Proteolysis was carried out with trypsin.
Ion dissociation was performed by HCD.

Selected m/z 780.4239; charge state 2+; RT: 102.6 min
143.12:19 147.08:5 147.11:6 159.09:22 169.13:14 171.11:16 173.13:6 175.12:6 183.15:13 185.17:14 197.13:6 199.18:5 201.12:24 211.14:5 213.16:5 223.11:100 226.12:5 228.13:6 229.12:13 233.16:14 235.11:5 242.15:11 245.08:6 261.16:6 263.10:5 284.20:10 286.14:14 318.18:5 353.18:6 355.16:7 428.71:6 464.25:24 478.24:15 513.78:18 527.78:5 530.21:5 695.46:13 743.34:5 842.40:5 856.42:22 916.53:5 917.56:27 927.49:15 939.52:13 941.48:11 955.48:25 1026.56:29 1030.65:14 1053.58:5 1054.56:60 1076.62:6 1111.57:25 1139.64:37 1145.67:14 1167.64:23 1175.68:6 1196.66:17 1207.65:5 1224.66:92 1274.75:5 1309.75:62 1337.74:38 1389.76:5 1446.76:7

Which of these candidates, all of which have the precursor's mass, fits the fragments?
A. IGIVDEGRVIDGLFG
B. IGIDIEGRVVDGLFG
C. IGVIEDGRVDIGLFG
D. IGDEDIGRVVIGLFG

Candidate D: IGDEDIGRVVIGLFG. Matching the b and y ions to the spectrum gives 9 for A, 8 for B, 10 for C and 17 for D.

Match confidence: very high
Identified fragments: y(2) (223.11), y(9) (917.56), y(10) (1030.65), y(11) (1145.67), y(14) (1446.76), b(2) (171.11), b(3) (286.14), b(5) (530.21), b(8) (856.42), b(8)(2+) (428.71), b(9) (955.48), b(9)(2+) (478.24), b(10) (1054.56), b(10)(2+) (527.78), b(11) (1167.64), b(12) (1224.66), b(13) (1337.74), y(3)-18 (318.18), a(2) (143.12), a(9) (927.49), a(10) (1026.56), a(11) (1139.64), a(12) (1196.66), a(13) (1309.75), int(VI-28) (185.17), int(DI-28) (201.12), int(VI) (213.16), int(DI) (229.12), int(LF-28) (233.16), int(DE) (245.08), int(LF) (261.16), int(IGL) (284.20)